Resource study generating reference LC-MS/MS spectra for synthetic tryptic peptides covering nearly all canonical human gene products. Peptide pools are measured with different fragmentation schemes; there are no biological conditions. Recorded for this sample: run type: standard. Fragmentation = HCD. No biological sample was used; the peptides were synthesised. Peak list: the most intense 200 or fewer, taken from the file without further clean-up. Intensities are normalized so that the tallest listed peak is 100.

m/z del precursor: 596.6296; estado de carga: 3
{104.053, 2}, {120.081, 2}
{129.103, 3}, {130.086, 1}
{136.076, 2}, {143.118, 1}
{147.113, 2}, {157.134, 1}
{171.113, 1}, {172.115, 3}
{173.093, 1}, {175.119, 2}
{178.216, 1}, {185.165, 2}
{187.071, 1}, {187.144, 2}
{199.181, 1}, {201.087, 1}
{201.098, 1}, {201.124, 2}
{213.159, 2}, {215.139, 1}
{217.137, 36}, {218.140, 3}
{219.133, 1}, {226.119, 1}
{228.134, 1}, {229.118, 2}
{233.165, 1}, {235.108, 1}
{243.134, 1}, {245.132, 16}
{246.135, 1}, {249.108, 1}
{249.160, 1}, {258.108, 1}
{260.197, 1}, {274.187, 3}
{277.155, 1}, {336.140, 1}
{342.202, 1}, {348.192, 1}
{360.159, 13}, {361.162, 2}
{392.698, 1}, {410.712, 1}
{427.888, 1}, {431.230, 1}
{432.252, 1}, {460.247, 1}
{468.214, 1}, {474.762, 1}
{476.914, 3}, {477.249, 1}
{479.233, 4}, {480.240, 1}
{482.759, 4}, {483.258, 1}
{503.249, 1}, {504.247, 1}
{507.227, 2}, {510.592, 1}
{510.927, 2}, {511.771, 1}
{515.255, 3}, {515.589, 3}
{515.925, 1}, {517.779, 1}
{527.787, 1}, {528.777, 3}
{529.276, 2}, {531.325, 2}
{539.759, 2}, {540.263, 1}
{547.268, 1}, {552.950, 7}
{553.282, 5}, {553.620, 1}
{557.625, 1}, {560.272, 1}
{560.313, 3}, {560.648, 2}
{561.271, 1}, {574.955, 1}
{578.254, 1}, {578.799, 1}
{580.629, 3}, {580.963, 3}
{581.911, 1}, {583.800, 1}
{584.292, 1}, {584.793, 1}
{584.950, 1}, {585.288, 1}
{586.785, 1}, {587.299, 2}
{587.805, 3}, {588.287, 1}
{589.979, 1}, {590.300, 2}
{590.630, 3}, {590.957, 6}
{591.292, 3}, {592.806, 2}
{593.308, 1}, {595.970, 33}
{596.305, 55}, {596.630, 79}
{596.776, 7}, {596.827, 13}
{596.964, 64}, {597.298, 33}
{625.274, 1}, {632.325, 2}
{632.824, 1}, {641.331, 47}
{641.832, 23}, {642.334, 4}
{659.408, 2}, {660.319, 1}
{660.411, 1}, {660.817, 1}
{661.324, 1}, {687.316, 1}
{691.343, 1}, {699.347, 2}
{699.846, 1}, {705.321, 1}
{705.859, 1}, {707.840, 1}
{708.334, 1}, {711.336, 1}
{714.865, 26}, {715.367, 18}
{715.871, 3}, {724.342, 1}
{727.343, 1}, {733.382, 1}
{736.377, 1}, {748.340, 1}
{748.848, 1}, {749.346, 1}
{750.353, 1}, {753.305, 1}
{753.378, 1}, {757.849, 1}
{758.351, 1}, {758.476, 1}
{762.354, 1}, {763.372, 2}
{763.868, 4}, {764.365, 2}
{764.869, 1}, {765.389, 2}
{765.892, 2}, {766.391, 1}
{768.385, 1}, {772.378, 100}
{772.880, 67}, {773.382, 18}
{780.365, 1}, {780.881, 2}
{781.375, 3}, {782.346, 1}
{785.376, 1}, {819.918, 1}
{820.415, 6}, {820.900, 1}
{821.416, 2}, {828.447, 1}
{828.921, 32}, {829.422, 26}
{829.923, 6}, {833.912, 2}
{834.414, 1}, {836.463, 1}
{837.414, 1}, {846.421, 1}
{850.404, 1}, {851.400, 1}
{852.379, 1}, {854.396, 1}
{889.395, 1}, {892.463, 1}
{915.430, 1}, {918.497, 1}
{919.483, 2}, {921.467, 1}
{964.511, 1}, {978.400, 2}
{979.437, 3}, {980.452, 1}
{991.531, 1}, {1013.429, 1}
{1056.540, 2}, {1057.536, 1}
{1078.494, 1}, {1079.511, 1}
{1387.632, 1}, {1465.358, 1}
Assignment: MLDFPQHVSSDKEVR (prob. 0.99)
PTMs: none; Elemental formula: C77H122N22O25S; Calculated mass: 1786.8672 Da; Share of listed intensity explained: 74%; Backbone bonds with an ion: 12 of 14; Neutral mass: 1786.867 Da; Residues whose order the peaks leave open: S10-D11, K12-E13
Peak assignments: 175.119 y1; 274.187 y2; 531.325 y4; 733.382 y6; 820.415 y7; 410.712 y7(2+); 919.483 y8; 460.247 y8(2+); 1056.540 y9; 528.777 y9(2+); 592.806 y10(2+); 641.331 y11(2+); 714.865 y12(2+); 476.914 y12(3+); 772.378 y13(2+); 515.255 y13(3+); 828.921 y14(2+); 552.950 y14(3+); 245.132 b2; 360.159 b3; 507.227 b4; 757.849 b13(2+); 583.800 y10-H2O(2+); 584.292 y10-NH3(2+); 632.325 y11-H2O(2+); 705.859 y12-H2O(2+); 763.372 y13-H2O(2+); 763.868 y13-NH3(2+); 819.918 y14-H2O(2+); 852.379 b7-NH3; 217.137 a2; 479.233 a4; 590.630 p-H2O(3+); 590.957 p-NH3(3+); 596.630 p(3+); 201.124 internal-LD-CO; 226.119 internal-PQ; 229.118 internal-LD; 104.053 imm M; 120.081 imm F; 218.140 a2 M+1; 246.135 b2 M+1; 361.162 b3 M+1; 477.249 y12(3+) M+1; 480.240 a4 M+1; 515.589 y13(3+) M+1; 515.925 y13(3+) M+2; 529.276 y9(2+) M+1; 553.282 y14(3+) M+1; 553.620 y14(3+) M+2; 584.793 y10-NH3(2+) M+1; 591.292 p-NH3(3+) M+1; 593.308 y10(2+) M+1; 596.964 p(3+) M+1; 597.298 p(3+) M+2; 632.824 y11-H2O(2+) M+1; 641.832 y11(2+) M+1; 642.334 y11(2+) M+2; 715.367 y12(2+) M+1; 715.871 y12(2+) M+2; 758.351 b13(2+) M+1; 764.365 y13-NH3(2+) M+1; 764.869 y13-NH3(2+) M+2; 772.880 y13(2+) M+1; 773.382 y13(2+) M+2; 821.416 y7 M+1; 829.422 y14(2+) M+1; 829.923 y14(2+) M+2; 1057.536 y9 M+1